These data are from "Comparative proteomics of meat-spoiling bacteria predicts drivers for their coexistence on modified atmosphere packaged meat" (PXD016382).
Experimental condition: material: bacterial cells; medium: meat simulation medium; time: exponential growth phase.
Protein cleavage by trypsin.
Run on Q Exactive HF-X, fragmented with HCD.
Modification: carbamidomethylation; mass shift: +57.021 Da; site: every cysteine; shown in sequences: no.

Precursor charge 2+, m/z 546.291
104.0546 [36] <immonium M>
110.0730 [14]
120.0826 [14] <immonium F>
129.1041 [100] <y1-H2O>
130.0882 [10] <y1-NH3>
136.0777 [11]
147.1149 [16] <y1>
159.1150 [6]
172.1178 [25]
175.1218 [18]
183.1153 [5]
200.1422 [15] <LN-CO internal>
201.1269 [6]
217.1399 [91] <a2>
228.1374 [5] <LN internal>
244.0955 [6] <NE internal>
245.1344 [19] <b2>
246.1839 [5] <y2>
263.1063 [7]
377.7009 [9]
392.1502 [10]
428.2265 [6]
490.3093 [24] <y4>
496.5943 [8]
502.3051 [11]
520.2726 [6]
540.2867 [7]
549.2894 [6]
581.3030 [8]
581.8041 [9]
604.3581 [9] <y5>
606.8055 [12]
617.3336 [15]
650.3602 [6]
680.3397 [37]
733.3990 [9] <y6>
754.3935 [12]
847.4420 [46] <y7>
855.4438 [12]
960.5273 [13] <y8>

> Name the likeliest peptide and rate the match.
MLNENPFVK (0.99)